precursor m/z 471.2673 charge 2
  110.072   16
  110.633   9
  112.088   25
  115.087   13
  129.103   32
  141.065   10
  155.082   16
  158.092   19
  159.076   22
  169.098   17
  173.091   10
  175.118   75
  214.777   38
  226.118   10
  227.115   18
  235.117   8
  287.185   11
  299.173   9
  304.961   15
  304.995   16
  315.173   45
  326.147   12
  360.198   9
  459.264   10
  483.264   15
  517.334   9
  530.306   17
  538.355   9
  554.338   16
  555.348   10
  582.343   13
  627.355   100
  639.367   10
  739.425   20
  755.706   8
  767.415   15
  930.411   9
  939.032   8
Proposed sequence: ASRPAVGQR
Assignment confidence: almost certain
Other candidates: none found
Modifications: none
Theoretical neutral mass: 940.5203 Da
Error: -0.2 ppm
Observed mass: 940.520 Da
Residues the ladder does not order: A1-S2
Peak labels: 112.088: imm R-NH3 | 141.065: b2-H2O | 158.092: y1-NH3 | 159.076: b2 | 169.098: internal PA | 175.118: y1 | 287.185: a3 | 315.173: b3 | 360.198: y3 | 459.264: y4 | 483.264: b5 | 530.306: y5 | 554.338: a6 | 582.343: b6 | 627.355: y6 | 639.367: b7 | 767.415: b8

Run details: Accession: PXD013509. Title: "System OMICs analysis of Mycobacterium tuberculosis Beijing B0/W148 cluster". Sample species: Mycobacterium tuberculosis. Protease used: trypsin. Acquisition instrument: Q Exactive.